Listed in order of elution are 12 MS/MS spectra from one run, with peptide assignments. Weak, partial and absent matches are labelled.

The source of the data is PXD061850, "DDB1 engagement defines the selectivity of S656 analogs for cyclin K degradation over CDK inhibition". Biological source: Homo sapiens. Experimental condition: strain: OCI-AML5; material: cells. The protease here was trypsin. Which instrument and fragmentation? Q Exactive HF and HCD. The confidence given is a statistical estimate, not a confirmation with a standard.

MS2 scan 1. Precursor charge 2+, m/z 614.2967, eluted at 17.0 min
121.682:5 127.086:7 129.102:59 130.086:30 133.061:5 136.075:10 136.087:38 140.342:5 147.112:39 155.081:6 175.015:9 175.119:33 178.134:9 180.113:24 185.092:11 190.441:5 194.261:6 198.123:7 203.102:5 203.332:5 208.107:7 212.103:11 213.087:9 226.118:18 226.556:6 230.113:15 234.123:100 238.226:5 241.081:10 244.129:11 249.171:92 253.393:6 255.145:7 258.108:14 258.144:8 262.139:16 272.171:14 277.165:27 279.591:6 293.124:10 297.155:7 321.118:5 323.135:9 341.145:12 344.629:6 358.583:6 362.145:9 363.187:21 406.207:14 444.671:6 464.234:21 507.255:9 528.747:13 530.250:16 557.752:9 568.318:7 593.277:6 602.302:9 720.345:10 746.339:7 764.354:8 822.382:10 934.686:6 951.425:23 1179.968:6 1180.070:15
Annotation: 147.112 y1 +K, 262.139 y2 +D, 363.187 y3 +T, 464.234 y4 +T, 593.277 y5 +E, 822.382 y7 +TQ, 951.425 y8 +E, 277.165 b2 +[Delta:H(2)C(2)]-IH, 406.207 b3 +E, 507.255 b4 +T, 764.354 b6 +QE, 129.102 y1-H2O, 130.086 y1-NH3, 244.129 y2-H2O, 746.339 b6-H2O, 249.171 a2
Peptide: [Delta:H(2)C(2)]-IHETQETTDK
Est. probability: 90%
Monoisotopic mass: 1226.5779 Da; Explained intensity: 40%; Backbone bonds with an ion: 8 of 9

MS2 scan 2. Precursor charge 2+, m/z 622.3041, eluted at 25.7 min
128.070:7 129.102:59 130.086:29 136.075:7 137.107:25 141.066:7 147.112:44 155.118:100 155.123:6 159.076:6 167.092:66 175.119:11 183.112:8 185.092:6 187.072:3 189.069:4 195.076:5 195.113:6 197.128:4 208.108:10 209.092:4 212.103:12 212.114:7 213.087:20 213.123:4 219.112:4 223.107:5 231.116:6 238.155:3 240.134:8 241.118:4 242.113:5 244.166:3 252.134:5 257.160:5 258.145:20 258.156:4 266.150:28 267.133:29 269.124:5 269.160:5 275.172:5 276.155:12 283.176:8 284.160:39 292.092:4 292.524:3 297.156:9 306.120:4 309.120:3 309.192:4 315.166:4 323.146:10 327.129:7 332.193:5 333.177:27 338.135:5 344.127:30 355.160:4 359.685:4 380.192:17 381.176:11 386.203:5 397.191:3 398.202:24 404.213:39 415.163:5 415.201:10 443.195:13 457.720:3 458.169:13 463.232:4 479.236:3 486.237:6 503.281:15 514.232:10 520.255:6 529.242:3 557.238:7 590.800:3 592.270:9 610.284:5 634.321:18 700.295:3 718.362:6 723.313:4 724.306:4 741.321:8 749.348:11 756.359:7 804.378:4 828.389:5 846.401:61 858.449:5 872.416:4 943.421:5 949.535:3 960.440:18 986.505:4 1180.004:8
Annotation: 147.112 y1 +K, 276.155 y2 +E, 333.177 y3 +G, 404.213 y4 +A, 503.281 y5 +V, 634.321 y6 +M, 749.348 y7 +D, 846.401 y8 +P, 960.440 y9 +N, 284.160 b2 +[Delta:H(2)C(2)]-EK, 398.202 b3 +N, 610.284 b5 +PD, 741.321 b6 +M, 129.102 y1-H2O, 130.086 y1-NH3, 258.145 y2-H2O, 315.166 y3-H2O, 386.203 y4-H2O, 828.389 y8-H2O, 943.421 y9-NH3, 266.150 b2-H2O, 267.133 b2-NH3, 380.192 b3-H2O, 381.176 b3-NH3, 592.270 b5-H2O, 723.313 b6-H2O, 128.070 a1, 159.076 internal-GE-CO, 185.092 internal-PD-CO, 187.072 internal-GE, 212.103 internal-NP, 213.087 internal-PD, 231.116 internal-MV, 327.129 internal-NPD, 344.127 internal-PDM, 443.195 internal-PDMV, 458.169 internal-NPDM, 514.232 internal-PDMVA
Peptide: [Delta:H(2)C(2)]-EKNPDMVAGEK
Est. probability: 90%
Monoisotopic mass: 1242.5914 Da; Explained intensity: 58%; Backbone bonds with an ion: 9 of 10

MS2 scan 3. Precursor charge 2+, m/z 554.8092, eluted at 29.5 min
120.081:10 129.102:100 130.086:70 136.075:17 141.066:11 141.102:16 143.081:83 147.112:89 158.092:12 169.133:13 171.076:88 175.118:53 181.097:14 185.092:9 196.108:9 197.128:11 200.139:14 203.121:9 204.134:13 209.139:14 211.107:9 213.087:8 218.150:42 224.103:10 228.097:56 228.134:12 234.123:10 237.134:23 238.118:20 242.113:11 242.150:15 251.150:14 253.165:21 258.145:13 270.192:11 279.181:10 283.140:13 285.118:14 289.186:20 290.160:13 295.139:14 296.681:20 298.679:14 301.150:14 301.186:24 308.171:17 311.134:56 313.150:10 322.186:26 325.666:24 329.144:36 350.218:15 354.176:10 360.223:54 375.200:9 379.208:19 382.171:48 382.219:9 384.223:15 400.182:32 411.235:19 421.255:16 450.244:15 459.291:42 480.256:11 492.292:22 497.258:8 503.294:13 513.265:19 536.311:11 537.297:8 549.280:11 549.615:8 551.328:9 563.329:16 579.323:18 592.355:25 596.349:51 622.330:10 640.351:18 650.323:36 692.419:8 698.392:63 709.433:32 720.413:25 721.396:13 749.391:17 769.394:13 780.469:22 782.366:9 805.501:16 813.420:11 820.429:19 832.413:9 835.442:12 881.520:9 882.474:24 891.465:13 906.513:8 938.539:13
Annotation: 147.112 y1 +K, 218.150 y2 +A, 289.186 y3 +A, 360.223 y4 +A, 459.291 y5 +V, 596.349 y6 +H, 298.679 y6^2+, 709.433 y7 +L, 780.469 y8 +A, 881.520 y9 +T, 938.539 y10 +G, 171.076 b2 +[Delta:H(2)C(2)]-SG, 228.097 b3 +G, 329.144 b4 +T, 400.182 b5 +A, 513.265 b6 +L, 650.323 b7 +H, 325.666 b7^2+, 749.391 b8 +V, 375.200 b8^2+, 820.429 b9 +A, 891.465 b10 +A, 129.102 y1-H2O, 130.086 y1-NH3, 200.139 y2-H2O, 579.323 y6-NH3, 311.134 b4-H2O, 382.171 b5-H2O, 143.081 a2, 301.150 a4, 622.330 a7, 721.396 a8, 209.139 internal-HV-CO, 237.134 internal-HV, 242.150 internal-VAA, 251.150 internal-LH, 308.171 internal-HVA, 322.186 internal-ALH, 350.218 internal-LHV, 379.208 internal-HVAA, 421.255 internal-ALHV
Peptide: [Delta:H(2)C(2)]-SGGTALHVAAAK
Est. probability: 85%
Monoisotopic mass: 1107.6037 Da; Explained intensity: 60%; Backbone bonds with an ion: 10 of 11

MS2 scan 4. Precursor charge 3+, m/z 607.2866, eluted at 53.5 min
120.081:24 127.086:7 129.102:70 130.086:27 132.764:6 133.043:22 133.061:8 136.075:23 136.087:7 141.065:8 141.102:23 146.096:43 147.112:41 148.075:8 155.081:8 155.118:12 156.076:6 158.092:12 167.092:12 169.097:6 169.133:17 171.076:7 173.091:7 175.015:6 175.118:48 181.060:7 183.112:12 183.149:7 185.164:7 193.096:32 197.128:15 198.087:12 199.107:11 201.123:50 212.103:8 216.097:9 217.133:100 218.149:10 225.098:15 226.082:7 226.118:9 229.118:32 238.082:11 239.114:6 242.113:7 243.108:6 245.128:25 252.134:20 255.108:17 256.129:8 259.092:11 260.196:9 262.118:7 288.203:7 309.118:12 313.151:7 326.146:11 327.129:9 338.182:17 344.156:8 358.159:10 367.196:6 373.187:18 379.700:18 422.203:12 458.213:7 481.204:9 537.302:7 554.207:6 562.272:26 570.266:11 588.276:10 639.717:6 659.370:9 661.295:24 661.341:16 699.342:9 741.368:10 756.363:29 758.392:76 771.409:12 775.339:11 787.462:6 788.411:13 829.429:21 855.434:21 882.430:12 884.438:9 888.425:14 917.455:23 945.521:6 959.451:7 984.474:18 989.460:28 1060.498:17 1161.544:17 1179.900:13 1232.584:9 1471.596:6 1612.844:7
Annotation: 175.118 y1 +R, 338.182 y2 +Y, 562.272 y4 +SH, 661.341 y5 +V, 758.392 y6 +P, 379.700 y6^2+, 829.429 y7 +A, 989.460 y8 +C[Carbamidomethyl], 1060.498 y9 +A, 1161.544 y10 +T, 1232.584 y11 +A, 245.128 b2 +[Delta:H(2)C(2)]-AF, 373.187 b3 +Q, 588.276 b5 +NT, 158.092 y1-NH3, 458.213 y3-NH3, 741.368 y6-NH3, 570.266 b5-H2O, 217.133 a2, 326.146 internal-QNT-H2O, 344.156 internal-QNT, 120.081 imm F, 133.043 imm C(cam), 136.075 imm Y
Peptide: [Delta:H(2)C(2)]-AFQNTATAC[Carbamidomethyl]APVSHYR
Est. probability: 90%
Monoisotopic mass: 1818.8472 Da; Explained intensity: 36%; Backbone bonds with an ion: 12 of 15

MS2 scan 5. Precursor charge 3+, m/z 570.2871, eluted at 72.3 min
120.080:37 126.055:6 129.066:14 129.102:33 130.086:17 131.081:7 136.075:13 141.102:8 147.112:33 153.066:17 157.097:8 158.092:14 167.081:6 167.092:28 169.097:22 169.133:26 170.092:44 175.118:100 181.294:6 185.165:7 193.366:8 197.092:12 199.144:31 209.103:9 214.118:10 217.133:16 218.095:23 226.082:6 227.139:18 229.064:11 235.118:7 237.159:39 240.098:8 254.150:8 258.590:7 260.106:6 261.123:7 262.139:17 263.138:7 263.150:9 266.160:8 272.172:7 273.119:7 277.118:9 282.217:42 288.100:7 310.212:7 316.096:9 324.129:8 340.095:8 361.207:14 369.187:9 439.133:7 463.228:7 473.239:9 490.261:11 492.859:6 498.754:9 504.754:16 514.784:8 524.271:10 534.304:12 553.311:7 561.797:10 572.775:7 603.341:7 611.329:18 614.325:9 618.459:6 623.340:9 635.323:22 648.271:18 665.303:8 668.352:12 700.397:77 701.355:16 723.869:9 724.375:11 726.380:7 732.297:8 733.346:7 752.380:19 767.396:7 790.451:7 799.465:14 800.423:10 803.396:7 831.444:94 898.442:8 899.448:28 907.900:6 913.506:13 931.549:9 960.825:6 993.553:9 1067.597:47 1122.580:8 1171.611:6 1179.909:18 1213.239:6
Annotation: 175.118 y1 +R, 490.261 y4 +SLD, 603.341 y5 +L, 700.397 y6 +P, 799.465 y7 +V, 993.553 y8 +H[Carbamidomethyl], 1122.580 y9 +E, 561.797 y9^2+, 611.329 y10^2+ +V, 668.352 y11^2+ +N, 158.092 y1-NH3, 273.119 y2-NH3, 473.239 y4-NH3, 723.869 y12-NH3^2+, 229.064 b2-NH3, 701.355 b12-H2O^2+, 218.095 a2, 310.212 internal-VPL, 724.375 y12-NH3^2+ isotope
Peptide: NMQNVEH[Carbamidomethyl]VPLSLDR
Est. probability: 75%

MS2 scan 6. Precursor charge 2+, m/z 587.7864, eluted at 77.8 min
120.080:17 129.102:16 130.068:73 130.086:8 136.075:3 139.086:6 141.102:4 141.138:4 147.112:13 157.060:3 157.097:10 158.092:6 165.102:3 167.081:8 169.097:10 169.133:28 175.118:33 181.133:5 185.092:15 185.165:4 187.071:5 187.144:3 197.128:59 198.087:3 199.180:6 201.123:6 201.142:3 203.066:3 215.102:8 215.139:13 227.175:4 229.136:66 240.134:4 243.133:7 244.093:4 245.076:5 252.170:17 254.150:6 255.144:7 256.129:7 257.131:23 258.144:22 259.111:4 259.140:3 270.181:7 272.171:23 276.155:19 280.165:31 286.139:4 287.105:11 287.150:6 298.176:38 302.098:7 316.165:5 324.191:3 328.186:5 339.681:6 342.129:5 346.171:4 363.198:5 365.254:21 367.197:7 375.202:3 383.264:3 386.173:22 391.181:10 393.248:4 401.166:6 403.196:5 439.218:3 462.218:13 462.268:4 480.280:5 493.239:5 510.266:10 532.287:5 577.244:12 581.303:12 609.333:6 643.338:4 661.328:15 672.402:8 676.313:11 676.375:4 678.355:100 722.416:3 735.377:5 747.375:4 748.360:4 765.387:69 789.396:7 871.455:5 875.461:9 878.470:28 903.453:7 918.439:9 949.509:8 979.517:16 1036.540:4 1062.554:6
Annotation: 147.112 y1 +K, 276.155 y2 +E, 391.181 y3 +D, 462.218 y4 +A, 577.244 y5 +D, 676.313 y6 +V, 789.396 y7 +I, 918.439 y8 +E, 257.131 b2 +[Delta:H(2)C(2)]-VM, 386.173 b3 +E, 129.102 y1-H2O, 130.086 y1-NH3, 258.144 y2-H2O, 229.136 a2
Peptide: [Delta:H(2)C(2)]-VMEIVDADEK
Est. probability: 90%
Monoisotopic mass: 1173.5587 Da; Explained intensity: 21%; Backbone bonds with an ion: 8 of 9

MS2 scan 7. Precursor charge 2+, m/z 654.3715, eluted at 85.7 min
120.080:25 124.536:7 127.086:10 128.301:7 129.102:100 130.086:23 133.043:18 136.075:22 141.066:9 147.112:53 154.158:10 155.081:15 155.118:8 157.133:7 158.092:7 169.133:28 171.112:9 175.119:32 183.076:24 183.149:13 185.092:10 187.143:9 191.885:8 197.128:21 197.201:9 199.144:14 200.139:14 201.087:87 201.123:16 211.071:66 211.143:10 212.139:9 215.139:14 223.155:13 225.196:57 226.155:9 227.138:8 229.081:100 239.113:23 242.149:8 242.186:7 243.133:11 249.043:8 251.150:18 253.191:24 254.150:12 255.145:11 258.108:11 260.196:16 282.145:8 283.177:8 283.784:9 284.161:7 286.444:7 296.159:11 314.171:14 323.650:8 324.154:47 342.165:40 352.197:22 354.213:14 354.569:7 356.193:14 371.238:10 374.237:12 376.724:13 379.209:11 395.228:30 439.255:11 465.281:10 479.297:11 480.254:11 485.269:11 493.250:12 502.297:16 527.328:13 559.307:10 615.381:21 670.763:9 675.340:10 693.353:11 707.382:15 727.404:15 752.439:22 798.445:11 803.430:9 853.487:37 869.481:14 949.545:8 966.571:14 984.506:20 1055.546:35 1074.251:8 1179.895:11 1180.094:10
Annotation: 147.112 y1 +K, 260.196 y2 +L, 374.237 y3 +N, 502.297 y4 +Q, 615.381 y5 +I, 752.439 y6 +H, 376.724 y6^2+, 853.487 y7 +T, 966.571 y8 +L, 229.081 b2 +[Delta:H(2)C(2)]-DS, 342.165 b3 +L, 693.353 b6 +LTH, 129.102 y1-H2O, 130.086 y1-NH3, 242.186 y2-H2O, 485.269 y4-NH3, 949.545 y8-NH3, 211.071 b2-H2O, 324.154 b3-H2O, 675.340 b6-H2O, 201.087 a2, 314.171 a3, 352.197 internal-LTH, 356.193 internal-IQN, 379.209 internal-HIQ, 465.281 internal-LLTH, 480.254 internal-THIQ, 493.250 internal-HIQN
Peptide: [Delta:H(2)C(2)]-DSLLTHIQNLK
Est. probability: 85%
Monoisotopic mass: 1306.7245 Da; Explained intensity: 47%; Backbone bonds with an ion: 9 of 10

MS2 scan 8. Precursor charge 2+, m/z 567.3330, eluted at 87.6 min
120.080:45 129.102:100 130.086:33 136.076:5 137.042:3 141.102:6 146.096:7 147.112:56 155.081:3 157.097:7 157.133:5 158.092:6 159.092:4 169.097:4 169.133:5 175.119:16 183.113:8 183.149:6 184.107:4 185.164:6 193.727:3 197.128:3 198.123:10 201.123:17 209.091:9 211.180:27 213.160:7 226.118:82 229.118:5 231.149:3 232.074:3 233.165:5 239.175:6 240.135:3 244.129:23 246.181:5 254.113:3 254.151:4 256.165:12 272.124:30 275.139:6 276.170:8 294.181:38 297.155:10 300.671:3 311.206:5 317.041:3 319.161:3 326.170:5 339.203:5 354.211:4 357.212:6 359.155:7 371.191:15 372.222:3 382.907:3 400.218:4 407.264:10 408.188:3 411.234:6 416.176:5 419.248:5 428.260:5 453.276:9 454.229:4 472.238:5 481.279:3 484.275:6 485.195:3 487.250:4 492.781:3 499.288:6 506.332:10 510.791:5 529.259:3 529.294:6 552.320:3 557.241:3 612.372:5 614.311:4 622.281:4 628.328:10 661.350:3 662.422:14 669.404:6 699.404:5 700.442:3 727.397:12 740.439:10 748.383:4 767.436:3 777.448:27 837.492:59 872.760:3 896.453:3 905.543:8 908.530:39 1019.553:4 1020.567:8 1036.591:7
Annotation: 147.112 y1 +K, 294.181 y2 +F, 407.264 y3 +L, 506.332 y4 +V, 662.422 y6 +GV, 777.448 y7 +D, 905.543 y8 +K, 453.276 y8^2+, 1020.567 y9 +D, 510.791 y9^2+, 229.118 b2 +LD, 357.212 b3 +K, 472.238 b4 +D, 529.259 b5 +G, 628.328 b6 +V, 727.397 b7 +V, 129.102 y1-H2O, 130.086 y1-NH3, 276.170 y2-H2O, 339.203 b3-H2O, 454.229 b4-H2O, 201.123 a2, 699.404 a7, 256.165 internal-GVV, 272.124 internal-DGV, 359.155 internal-DKD, 371.191 internal-DGVV, 400.218 internal-KDGV, 416.176 internal-DKDG, 120.080 imm F
Peptide: LDKDGVVLFK
Est. probability: 99%
Monoisotopic mass: 1132.6492 Da; Explained intensity: 48%; Backbone bonds with an ion: 9 of 9; Termini: one end was not made by the enzyme

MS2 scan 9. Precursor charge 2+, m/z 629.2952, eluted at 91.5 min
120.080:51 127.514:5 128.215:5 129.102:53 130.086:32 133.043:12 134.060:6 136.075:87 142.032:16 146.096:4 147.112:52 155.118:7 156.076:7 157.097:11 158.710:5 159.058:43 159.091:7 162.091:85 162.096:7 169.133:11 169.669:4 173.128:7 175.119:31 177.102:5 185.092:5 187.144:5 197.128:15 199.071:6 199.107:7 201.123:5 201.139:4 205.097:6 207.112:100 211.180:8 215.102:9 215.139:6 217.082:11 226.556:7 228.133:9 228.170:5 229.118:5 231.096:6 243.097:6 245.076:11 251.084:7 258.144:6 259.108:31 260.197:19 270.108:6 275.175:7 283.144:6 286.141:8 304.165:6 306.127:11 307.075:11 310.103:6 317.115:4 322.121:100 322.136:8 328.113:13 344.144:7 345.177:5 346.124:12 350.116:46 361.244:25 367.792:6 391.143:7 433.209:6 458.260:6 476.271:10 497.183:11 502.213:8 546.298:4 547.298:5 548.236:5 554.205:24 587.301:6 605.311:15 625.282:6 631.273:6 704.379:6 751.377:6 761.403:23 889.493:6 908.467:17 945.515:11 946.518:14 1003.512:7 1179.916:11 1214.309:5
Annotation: 147.112 y1 +K, 260.197 y2 +L, 361.244 y3 +T, 476.271 y4 +D, 605.311 y5 +E, 704.379 y6 +V, 761.403 y7 +G, 908.467 y8 +F, 350.116 b2 +[Delta:H(2)C(2)]-YC[Carbamidomethyl], 497.183 b3 +F, 554.205 b4 +G, 129.102 y1-H2O, 130.086 y1-NH3, 458.260 y4-H2O, 587.301 y5-H2O, 162.091 a1, 322.121 a2, 157.097 internal-GV, 177.102 internal-FG-CO, 187.144 internal-TL-CO, 197.128 internal-TL-H2O, 199.071 internal-DT-H2O, 201.123 internal-VE-CO, 205.097 internal-FG, 215.139 internal-TL, 217.082 internal-DT, 229.118 internal-VE, 245.076 internal-ED, 286.141 internal-GVE, 304.165 internal-FGV, 328.113 internal-EDT-H2O, 344.144 internal-VED, 346.124 internal-EDT, 433.209 internal-FGVE, 120.080 imm F, 133.043 imm C(cam), 136.075 imm Y
Peptide: [Delta:H(2)C(2)]-YC[Carbamidomethyl]FGVEDTLK
Est. probability: 90%
Monoisotopic mass: 1256.5747 Da; Explained intensity: 60%; Backbone bonds with an ion: 8 of 9

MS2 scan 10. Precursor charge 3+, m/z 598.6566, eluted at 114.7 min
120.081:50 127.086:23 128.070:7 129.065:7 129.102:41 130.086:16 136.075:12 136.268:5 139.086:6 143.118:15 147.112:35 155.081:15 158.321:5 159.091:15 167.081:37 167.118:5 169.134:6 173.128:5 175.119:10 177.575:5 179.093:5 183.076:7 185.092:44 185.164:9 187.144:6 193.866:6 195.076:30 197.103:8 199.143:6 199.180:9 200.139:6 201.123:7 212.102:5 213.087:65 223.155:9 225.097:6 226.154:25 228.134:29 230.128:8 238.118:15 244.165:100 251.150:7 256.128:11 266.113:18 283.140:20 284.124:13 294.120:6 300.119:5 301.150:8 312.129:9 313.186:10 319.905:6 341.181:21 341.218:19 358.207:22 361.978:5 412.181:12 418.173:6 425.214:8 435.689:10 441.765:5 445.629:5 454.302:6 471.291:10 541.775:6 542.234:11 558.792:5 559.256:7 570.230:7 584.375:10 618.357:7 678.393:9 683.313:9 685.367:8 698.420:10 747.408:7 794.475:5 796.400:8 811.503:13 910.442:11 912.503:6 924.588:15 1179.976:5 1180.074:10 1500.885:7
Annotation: 147.112 y1 +K, 244.165 y2 +P, 358.207 y3 +N, 471.291 y4 +L, 584.375 y5 +L, 698.420 y6 +N, 811.503 y7 +I, 924.588 y8 +L, 618.357 y11^2+ +SSH, 213.087 b2 +[Delta:H(2)C(2)]-EG, 284.124 b3 +A, 412.181 b4 +Q, 435.689 b8^2+, 129.102 y1-H2O, 130.086 y1-NH3, 226.154 y2-H2O, 341.181 y3-NH3, 794.475 y7-NH3, 747.408 y13-NH3^2+, 195.076 b2-H2O, 266.113 b3-H2O, 128.070 a1, 185.092 a2, 256.128 a3, 129.065 internal-GA, 197.103 internal-SH-CO, 200.139 internal-IN-CO, 212.102 internal-NP, 223.155 internal-HL-CO, 225.097 internal-SH, 228.134 internal-IN, 251.150 internal-HL, 294.120 internal-SSH-H2O, 312.129 internal-SSH, 341.218 internal-LIN, 425.214 internal-SSHL, 454.302 internal-LINL, 120.081 imm F
Peptide: [Delta:H(2)C(2)]-EGAQFSSHLINLLNPK
Est. probability: 90%
Monoisotopic mass: 1792.9472 Da; Explained intensity: 63%; Backbone bonds with an ion: 12 of 15

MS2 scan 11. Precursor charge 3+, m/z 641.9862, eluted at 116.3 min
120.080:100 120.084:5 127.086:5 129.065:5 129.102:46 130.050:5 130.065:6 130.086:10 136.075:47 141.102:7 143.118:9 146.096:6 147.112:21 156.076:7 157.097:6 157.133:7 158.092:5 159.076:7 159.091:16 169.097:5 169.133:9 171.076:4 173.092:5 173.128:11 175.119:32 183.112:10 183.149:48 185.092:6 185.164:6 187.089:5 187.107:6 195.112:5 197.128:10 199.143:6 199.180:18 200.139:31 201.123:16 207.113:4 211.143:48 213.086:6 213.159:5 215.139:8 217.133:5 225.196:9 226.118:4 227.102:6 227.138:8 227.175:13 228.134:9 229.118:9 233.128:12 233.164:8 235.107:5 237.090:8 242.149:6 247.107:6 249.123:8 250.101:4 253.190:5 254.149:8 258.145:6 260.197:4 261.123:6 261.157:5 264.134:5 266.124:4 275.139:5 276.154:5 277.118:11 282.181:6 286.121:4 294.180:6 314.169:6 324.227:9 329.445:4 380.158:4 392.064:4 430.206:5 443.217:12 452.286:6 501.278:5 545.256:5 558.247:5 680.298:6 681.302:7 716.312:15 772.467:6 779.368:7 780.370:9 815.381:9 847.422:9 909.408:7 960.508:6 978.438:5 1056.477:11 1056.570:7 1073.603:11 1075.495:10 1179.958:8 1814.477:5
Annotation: 175.119 y1 +R, 443.217 y3 +MH, 558.247 y4 +D, 716.312 y6 +SA, 815.381 y7 +V, 978.438 y8 +Y, 1075.495 y9 +P, 211.143 b2 +[Delta:H(2)C(2)]-AL, 324.227 b3 +I, 452.286 b4 +Q, 158.092 y1-NH3, 183.149 a2, 258.145 internal-VSA, 120.080 imm F, 136.075 imm Y
Peptide: [Delta:H(2)C(2)]-ALIQYFSPYVSADMHR
Est. probability: 85%
Monoisotopic mass: 1922.9349 Da; Explained intensity: 35%; Backbone bonds with an ion: 10 of 15

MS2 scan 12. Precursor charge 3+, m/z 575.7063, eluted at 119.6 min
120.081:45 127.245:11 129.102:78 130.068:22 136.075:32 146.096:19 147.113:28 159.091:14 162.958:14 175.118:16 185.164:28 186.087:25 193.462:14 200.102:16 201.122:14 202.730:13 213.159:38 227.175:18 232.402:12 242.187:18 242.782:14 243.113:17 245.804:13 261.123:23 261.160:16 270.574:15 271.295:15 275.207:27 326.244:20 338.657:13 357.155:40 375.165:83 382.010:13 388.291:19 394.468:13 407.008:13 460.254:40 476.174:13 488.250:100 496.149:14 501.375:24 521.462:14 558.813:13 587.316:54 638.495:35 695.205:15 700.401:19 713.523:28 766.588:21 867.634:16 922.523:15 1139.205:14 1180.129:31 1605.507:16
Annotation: 147.113 y1 +K, 275.207 y2 +K, 388.291 y3 +L, 501.375 y4 +L, 713.523 y6 +LV, 261.123 b2 +[Delta:H(2)C(2)]-FS, 375.165 b3 +N, 488.250 b4 +L, 587.316 b5 +V, 700.401 b6 +L, 129.102 y1-H2O, 243.113 b2-H2O, 357.155 b3-H2O, 146.096 a1, 460.254 a4, 185.164 internal-LV-CO, 200.102 internal-QA, 213.159 internal-LV, 227.175 internal-LL, 242.187 internal-LK, 326.244 internal-LVL, 120.081 imm F
Peptide: [Delta:H(2)C(2)]-FSNLVLQALLVLLKK
Est. probability: 90%
Monoisotopic mass: 1724.0964 Da; Explained intensity: 60%; Backbone bonds with an ion: 10 of 14